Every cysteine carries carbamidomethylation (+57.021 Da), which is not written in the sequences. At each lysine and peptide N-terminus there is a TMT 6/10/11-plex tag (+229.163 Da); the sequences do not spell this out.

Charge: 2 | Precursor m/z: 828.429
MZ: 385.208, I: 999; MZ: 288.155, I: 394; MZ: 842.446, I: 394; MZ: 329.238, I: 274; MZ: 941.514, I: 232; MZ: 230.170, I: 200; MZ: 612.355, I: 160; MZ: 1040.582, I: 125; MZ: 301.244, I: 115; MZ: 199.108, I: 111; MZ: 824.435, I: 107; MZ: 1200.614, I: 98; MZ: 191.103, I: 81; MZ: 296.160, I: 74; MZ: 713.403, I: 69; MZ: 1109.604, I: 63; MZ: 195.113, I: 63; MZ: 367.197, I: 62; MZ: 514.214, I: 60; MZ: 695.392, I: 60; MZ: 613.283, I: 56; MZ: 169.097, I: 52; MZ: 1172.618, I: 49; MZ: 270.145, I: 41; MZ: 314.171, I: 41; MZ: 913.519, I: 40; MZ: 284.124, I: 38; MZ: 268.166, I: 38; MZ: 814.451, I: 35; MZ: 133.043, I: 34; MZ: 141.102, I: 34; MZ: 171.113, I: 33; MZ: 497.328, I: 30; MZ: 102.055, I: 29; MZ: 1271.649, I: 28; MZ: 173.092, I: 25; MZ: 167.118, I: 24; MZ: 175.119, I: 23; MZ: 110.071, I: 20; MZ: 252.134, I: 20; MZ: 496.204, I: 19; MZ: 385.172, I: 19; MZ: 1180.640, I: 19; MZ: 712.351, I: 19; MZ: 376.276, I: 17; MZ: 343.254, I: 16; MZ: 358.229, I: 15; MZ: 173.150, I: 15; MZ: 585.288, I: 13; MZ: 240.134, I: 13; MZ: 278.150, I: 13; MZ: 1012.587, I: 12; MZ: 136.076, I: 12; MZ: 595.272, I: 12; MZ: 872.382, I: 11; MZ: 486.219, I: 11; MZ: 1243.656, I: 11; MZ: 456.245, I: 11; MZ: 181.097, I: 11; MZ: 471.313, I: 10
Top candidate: VPADTEVVCAPPTA
Confidence: 0.99
Competing matches: none in contention
Formula: C69[13C]4H119N16[15N]O24S
Intensity explained: 91%
Backbone bonds with an ion: 11 of 13
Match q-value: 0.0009
Source protein: Triosephosphate isomerase (TPI1, P60174)
Residues: 34-47
Protein's organism: Homo sapiens
Precursor neutral mass: 1654.843 Da
Peptide ends: one end was not made by the enzyme
Order not fixed by the main ion series: P2-A3, T13-A14
Annotated peaks: 191.10 (y(2)), 288.16 (y(3)), 385.21 (y(4)), 456.25 (y(5)), 329.24 (b(1)), 497.33 (b(3)), 612.36 (b(4)), 713.40 (b(5)), 842.45 (b(6)), 941.51 (b(7)), 1040.58 (b(8)), 1200.61 (b(9)), 1271.65 (b(10)), 173.09 (y(2)-H2O), 270.15 (y(3)-H2O), 367.20 (y(4)-H2O), 695.39 (b(5)-H2O), 824.44 (b(6)-H2O), 301.24 (a(1)), 814.45 (a(6)), 913.52 (a(7)), 1012.59 (a(8)), 1172.62 (a(9)), 1243.66 (a(10)), 141.10 (PA-CO internal), 167.12 (PP-CO internal), 169.10 (PA internal), 171.11 (PT-CO internal), 181.10 (PT-H2O internal), 195.11 (PP internal), 199.11 (PT internal), 278.15 (PPT-H2O internal), 284.12 (PAD internal), 296.16 (PPT internal), 385.17 (PADT internal), 514.21 (PADTE internal), 613.28 (PADTEV internal), 102.06 (E immonium), 133.04 (C(cam) immonium), 230.17 (cleaved tag)

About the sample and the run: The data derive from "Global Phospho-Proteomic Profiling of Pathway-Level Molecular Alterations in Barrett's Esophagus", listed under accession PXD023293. The sample analysed here came from Homo sapiens. The proteins underwent trypsin digestion. The spectra were recorded on Q Exactive HF-X. Note that fragments of known charge are reported as if singly charged.